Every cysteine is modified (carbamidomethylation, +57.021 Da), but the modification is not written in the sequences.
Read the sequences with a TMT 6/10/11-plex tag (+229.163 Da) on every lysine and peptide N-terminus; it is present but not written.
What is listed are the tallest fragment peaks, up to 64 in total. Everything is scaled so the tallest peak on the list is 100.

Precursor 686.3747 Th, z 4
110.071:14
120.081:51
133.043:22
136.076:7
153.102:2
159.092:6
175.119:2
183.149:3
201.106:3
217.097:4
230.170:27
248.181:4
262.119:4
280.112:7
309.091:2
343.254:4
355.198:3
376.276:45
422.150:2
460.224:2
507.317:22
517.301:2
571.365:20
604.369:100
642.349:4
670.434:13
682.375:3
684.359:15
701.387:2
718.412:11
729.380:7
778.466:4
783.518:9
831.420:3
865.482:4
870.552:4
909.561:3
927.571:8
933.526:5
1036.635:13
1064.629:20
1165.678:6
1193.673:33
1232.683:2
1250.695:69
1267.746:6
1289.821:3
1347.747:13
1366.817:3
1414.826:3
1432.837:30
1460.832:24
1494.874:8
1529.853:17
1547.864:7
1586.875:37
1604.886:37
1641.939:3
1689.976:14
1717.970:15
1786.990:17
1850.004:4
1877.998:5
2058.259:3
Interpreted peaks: 110.071 is imm(H), 120.081 is imm(F), 133.043 is imm(C(cam)), 230.170 is cleaved tag, 262.119 is int(FN), 343.254 is b1, 355.198 is int(GPIS), 376.276 is y1, 422.150 is int(CFN), 507.317 is y2, 571.365 is b3, 604.369 is y3, 670.434 is b4, 701.387 is y4-NH3, 718.412 is y4, 783.518 is b5, 831.420 is y13-NH3++, 865.482 is y5, 870.552 is b6, 909.561 is b7-H2O, 927.571 is b7, 1036.635 is a8, 1064.629 is b8, 1165.678 is a9, 1193.673 is b9, 1232.683 is b10-H2O, 1250.695 is b10, 1347.747 is b11, 1432.837 is a12, 1460.832 is b12, 1529.853 is b13-H2O, 1547.864 is b13, 1586.875 is b14-H2O, 1604.886 is b14, 1689.976 is a15, 1717.970 is b15, 1850.004 is a16, 1877.998 is b16
Likeliest peptide: LLDVLSGHEGPISGLCFNPMK (prob. 99%)
Chemical formula: C117[13C]8H202N28[15N]2O34S2
Theoretical neutral mass: 2741.4650 Da
Share of listed intensity explained: 85%
Cleavages seen: 19 of 20
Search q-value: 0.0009
Protein's organism: Homo sapiens
Residues the ladder does not order: L2-D3

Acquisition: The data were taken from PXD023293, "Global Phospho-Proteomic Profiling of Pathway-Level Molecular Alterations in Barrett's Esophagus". Sample species: Homo sapiens. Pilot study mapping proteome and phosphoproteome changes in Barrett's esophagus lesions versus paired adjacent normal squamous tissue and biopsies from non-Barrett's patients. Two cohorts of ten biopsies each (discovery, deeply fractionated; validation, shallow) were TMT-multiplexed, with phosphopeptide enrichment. Experimental condition: material: esophageal biopsy; multiplexed: Barrett's esophagus, paired adjacent normal and non-Barrett's control biopsies. Enzyme: trypsin. Run on Q Exactive HF-X. Peaks come from MaxQuant's processed lists, in which most multiply charged fragments are given as 1+.